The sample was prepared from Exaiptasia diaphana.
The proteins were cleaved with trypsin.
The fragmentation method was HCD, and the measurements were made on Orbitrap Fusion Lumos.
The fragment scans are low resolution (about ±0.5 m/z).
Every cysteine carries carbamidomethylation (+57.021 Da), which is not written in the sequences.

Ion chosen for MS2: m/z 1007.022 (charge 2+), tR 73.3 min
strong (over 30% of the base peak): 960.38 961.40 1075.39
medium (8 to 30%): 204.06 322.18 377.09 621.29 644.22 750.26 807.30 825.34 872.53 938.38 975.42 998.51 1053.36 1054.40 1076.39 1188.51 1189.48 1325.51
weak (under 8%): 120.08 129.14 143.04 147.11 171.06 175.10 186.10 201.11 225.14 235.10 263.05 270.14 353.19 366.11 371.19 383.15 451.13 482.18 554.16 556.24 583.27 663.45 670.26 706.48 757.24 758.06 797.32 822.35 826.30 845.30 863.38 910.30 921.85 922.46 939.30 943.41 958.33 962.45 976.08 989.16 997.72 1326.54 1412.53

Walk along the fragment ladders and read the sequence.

Precursor m/z 1007.022, charge 2+, neutral mass 2012.029 Da.

From a start of water plus a proton (19.018), the y ions read from the C-terminal end:
y1 175.10: +156.08 = R
y2 322.18: +147.08 = F
y3 451.13: +128.95 = E
y5 621.29: +170.16 = a gap consistent with A + V, or G + L/I
y6 750.26: +128.97 = E
y7 863.38: +113.12 = L/I
y8 960.38: +97.00 = P
y9 1075.39: +115.01 = D
y10 1188.51: +113.12 = L/I
y11 1325.51: +137.00 = H
y12 1412.53: +87.02 = S
MH+ - last y ion: 600.51 = a gap, left open

b series, N-terminal residue first, counted from a proton (1.007):
b2 171.06: +170.05 = a gap consistent with A + V, or G + L/I
b3 270.14: +99.08 = V
b4 371.19: +101.05 = T
b ion 825.34: +454.15 = a gap, left open
b ion 938.38: +113.04 = L/I
b ion 1053.36: +114.98 = D

b 371.19 plus y 1412.53 differs from the neutral mass plus two protons by 230.32 = a gap consistent with D + D, or E + T, or M + V

Sequence with mass gaps: <170.05>VT<230.32>SHLDPLE<170.16>EFR. Mass does not tell L from I, so L stands for either.

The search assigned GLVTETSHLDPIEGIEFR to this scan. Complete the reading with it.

GL accounts for the 170.05 gap (calc. 170.106).
ET accounts for the 230.32 gap (calc. 230.090).
GI accounts for the 170.16 gap (calc. 170.106).
The whole peptide comes to 2012.021 Da, against 2012.029 measured.

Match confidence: very high, 99%
Peak identities:
m/z 175.10: y(1)
m/z 322.18: y(2)
m/z 451.13: y(3)
m/z 621.29: y(5)
m/z 750.26: y(6)
m/z 863.38: y(7)
m/z 960.38: y(8)
m/z 1075.39: y(9)
m/z 1188.51: y(10)
m/z 1325.51: y(11)
m/z 663.45: y(11)^2+
m/z 1412.53: y(12)
m/z 757.24: y(13)^2+
m/z 872.53: y(15)^2+
m/z 921.85: y(16)^2+
m/z 171.06: b(2)
m/z 270.14: b(3)
m/z 371.19: b(4)
m/z 825.34: b(8)
m/z 938.38: b(9)
m/z 1053.36: b(10)
m/z 845.30: y(7)-H2O
m/z 943.41: y(8)-NH3
m/z 353.19: b(4)-H2O
m/z 482.18: b(5)-H2O
m/z 583.27: b(6)-H2O
m/z 670.26: b(7)-H2O
m/z 807.30: b(8)-H2O
m/z 143.04: a(2)
m/z 797.32: a(8)
m/z 120.08: F immonium
m/z 826.30: b(8) 13C
m/z 939.30: b(9) 13C
m/z 961.40: y(8) 13C
m/z 1054.40: b(10) 13C
m/z 1076.39: y(9) 13C
m/z 1189.48: y(10) 13C
m/z 1326.54: y(11) 13C